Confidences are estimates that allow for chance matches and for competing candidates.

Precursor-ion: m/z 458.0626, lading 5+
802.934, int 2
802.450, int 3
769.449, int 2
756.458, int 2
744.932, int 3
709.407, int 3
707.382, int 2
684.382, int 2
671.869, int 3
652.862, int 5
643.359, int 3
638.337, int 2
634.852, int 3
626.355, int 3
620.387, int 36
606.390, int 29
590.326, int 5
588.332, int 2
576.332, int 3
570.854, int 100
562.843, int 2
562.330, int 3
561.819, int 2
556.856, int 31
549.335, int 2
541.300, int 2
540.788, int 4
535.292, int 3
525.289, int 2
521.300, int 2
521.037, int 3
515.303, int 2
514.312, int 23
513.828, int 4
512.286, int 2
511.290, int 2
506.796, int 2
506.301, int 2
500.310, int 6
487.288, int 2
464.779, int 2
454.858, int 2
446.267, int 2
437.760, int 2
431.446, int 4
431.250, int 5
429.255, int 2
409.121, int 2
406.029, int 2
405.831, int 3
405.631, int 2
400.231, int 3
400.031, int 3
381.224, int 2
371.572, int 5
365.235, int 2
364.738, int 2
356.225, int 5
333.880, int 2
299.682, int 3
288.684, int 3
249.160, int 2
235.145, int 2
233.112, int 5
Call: KTKEGVLYVGSKTKEGVVHGVA [possible, 60%]
Peak annotations: 634.852 = y13^2, 626.355 = b6-NH3, 235.145 = b4-H2O^2, 684.382 = y14^2, 487.288 = b4, 756.458 = b7

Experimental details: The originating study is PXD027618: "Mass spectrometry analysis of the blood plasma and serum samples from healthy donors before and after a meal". The sample was obtained from Homo sapiens. The peptides went into the measurement without being digested by a protease. Spectra were acquired on Q Exactive HF.